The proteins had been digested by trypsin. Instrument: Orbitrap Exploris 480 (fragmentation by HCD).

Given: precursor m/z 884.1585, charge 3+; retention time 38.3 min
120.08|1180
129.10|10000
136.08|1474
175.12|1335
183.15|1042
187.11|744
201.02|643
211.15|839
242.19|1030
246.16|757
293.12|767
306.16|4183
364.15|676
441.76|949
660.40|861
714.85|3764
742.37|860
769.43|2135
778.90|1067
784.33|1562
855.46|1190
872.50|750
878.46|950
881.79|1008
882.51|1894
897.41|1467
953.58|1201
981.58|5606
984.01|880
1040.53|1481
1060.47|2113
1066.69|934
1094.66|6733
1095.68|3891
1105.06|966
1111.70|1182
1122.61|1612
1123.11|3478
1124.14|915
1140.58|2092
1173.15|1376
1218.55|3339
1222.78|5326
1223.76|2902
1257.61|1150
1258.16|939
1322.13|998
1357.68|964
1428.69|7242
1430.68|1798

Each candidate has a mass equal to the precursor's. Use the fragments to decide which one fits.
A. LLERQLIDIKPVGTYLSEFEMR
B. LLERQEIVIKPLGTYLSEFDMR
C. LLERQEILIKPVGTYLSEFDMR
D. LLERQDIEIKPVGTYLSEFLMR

B, LLERQEIVIKPLGTYLSEFDMR.

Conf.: 90%
Peak annotations:
* 175.12 = y1
* 306.16 = y2
* 784.33 = y6
* 897.41 = y7
* 1060.47 = y8
* 1218.55 = y10
* 1428.69 = y12
* 714.85 = y12++
* 778.90 = y13++
* 769.43 = b6
* 882.51 = b7
* 441.76 = b7++
* 981.58 = b8
* 1094.66 = b9
* 1222.78 = b10
* 660.40 = b11++
* 1173.15 = b20++
* 953.58 = a8
* 242.19 = int. IK
* 364.15 = int. SEF
* 120.08 = imm. F
* 136.08 = imm. Y